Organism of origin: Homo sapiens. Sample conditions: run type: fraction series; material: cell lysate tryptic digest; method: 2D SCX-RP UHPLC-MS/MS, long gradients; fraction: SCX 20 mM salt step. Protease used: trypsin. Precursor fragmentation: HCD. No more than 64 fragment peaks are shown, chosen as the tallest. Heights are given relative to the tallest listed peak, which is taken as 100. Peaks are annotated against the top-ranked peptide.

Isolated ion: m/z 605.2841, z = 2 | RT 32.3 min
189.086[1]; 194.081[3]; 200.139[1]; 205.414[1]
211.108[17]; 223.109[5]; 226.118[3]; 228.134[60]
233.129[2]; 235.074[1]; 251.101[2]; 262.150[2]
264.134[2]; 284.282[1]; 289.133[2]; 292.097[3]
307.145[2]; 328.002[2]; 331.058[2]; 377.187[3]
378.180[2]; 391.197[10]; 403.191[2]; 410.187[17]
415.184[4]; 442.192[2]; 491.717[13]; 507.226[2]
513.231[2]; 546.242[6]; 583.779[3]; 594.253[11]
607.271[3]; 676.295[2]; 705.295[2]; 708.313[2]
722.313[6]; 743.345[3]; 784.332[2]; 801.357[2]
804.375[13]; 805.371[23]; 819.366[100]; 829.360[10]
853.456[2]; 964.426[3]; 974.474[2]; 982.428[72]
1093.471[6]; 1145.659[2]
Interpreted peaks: 307.145 = y2, 378.180 = y3, 507.226 = y4, 594.253 = y5, 722.313 = y6, 819.366 = y7, 410.187 = y7^2, 982.428 = y8, 491.717 = y8^2, 228.134 = b2, 391.197 = b3, 289.133 = y2-18, 801.357 = y7-18, 964.426 = y8-18, 1093.471 = y9-17, 211.108 = b2-17, 200.139 = a2, 226.118 = internal PQ, 442.192 = internal PQSQ[+0.9840], 513.231 = internal PQSQ[+0.9840]A
Possible identities: {"VQYPQSQ[+0.9840]AC[+57.0215]K": "99%"}
Monoisotopic mass: 1208.5496 Da
Matched intensity: 75%
Organism: Homo sapiens
Residues the ladder does not order: V1-Q2, C9-K10